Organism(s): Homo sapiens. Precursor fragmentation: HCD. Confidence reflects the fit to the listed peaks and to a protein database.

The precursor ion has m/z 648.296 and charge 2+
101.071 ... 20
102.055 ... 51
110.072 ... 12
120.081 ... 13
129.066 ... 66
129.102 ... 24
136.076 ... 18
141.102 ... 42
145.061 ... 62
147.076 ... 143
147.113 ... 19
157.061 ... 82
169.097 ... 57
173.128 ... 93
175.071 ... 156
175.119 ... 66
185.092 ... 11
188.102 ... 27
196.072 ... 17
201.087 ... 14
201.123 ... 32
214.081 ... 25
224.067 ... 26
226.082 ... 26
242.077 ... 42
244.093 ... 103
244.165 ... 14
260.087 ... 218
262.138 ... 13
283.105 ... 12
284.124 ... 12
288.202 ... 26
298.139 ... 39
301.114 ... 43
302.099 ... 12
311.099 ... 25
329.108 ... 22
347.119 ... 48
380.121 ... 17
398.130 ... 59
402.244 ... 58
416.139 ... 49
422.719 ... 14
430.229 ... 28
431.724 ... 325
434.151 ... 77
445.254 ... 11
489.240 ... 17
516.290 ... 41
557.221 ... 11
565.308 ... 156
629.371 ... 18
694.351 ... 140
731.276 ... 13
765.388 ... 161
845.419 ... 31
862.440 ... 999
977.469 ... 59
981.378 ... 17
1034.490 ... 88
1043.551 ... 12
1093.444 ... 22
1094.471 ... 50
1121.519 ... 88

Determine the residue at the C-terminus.
Arginine (R).

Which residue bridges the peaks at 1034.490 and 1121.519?
With a residue mass of 87.032, serine (S) matches the gap of 87.029.

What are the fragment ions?
y7 = 862.440, y7++ = 431.724, SGD internal = 260.087, y6 = 765.388, y4 = 565.308, b2 = 175.071, a2 = 147.076, y5 = 694.351, b3-H2O = 244.093, y10 = 1121.519, y9 = 1034.490, b2-H2O = 157.061, b5 = 434.151, y1 = 175.119, SG internal = 145.061, y8 = 977.469, y3 = 402.244, PA internal = 169.097, E immonium = 102.055, b5-H2O = 416.139, SSGD internal = 347.119, b4-H2O = 301.114, PA-CO internal = 141.102, SGD-H2O internal = 242.077, PAE internal = 298.139, y7-NH3 = 845.419, y2 = 288.202, Y immonium = 136.076, y8++ = 489.240, y7-H2O++ = 422.719, AE internal = 201.087, b8 = 731.276, DPA internal = 284.124

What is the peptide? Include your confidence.
SSSGDPAEYNLR
ID confidence: 99%

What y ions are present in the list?
y1, y2, y3, y4, y5, y6, y7, y8, y9 and y10.